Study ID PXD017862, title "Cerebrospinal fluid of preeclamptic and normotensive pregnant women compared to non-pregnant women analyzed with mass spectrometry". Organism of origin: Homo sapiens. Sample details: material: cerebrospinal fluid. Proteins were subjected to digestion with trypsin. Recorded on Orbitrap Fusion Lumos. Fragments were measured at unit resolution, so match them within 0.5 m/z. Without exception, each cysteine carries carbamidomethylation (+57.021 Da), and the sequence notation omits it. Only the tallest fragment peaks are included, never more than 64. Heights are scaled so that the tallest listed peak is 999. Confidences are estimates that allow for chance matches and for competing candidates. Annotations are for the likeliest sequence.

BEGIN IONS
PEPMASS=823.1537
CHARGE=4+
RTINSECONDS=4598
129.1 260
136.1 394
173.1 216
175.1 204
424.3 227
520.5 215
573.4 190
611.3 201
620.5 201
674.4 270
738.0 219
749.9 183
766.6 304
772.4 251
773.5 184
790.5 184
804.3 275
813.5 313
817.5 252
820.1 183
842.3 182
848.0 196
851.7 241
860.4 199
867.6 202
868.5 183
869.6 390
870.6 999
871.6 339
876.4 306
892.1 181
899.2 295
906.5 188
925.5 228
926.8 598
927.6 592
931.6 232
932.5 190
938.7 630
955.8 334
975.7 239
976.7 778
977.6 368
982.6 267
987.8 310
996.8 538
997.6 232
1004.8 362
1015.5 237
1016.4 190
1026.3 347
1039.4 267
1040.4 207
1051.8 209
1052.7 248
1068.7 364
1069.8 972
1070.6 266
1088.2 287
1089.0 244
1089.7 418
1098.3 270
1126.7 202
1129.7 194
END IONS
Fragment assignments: 175.1 -> y1, 804.3 -> y14^2, 1069.8 -> y18^2, 1039.4 -> b9, 906.5 -> y7-17, 982.6 -> b17-18^2, 1040.4 -> b9 M+1
ID: ENFPNVLQPLPRMFAVQQAADFESQCPR [0.45]
Precursor neutral mass: 3288.586 Da